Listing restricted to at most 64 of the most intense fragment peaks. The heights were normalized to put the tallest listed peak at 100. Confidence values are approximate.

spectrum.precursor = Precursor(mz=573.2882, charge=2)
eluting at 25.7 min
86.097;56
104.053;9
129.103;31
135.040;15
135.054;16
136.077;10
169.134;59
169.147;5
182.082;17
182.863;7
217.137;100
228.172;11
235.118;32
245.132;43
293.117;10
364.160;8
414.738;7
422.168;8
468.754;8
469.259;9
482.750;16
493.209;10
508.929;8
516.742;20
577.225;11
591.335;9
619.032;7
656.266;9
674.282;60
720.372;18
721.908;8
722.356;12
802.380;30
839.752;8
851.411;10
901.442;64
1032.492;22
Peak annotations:
  182.08 y1 +Y
  577.23 y4 +HEE
  674.28 y5 +P
  802.38 y6 +K
  901.44 y7 +V
  1032.49 y8 +M
  516.74 y8^2+
  245.13 b2 +IM
  482.75 b8^2+
  293.12 y2-H2O
  656.27 y5-H2O
  217.14 a2
  228.17 int VK
  235.12 int PH
  364.16 int PHE
  493.21 int PHEE
  86.10 Imm-L/I
  104.05 Imm-M
  136.08 Imm-Y
Top hit: IMVKPHEEY
Estimated probability: 0.99
Precursor mass error: +2.8 ppm
Bonds covered: 6 of 8
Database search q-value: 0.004
Organism: Homo sapiens
Order taken from the database: H6-E8

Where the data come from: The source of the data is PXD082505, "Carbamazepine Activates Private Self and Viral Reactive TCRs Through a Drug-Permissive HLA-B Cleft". The sample comes from Homo sapiens. Cells lysed; HLA class I peptides immunoprecipitated with W6/32 on protein A resin, acid-eluted, C18 StageTip step-fractionated and pooled; nanoLC C18 on Orbitrap Fusion, DDA with HCD (MS1 60k, MS2 15k). Experimental condition: strain: 721.221 B-lymphoblastoid cell line (monoallelic HLA); material: cells; genotype: HLA-B*15:02; treatment: no drug; extract: HLA class I-bound peptides (W6/32 immunoprecipitation, acid elution). Note that the peptides were measured with no protease digestion. Instrument: Orbitrap Fusion; fragmentation: HCD.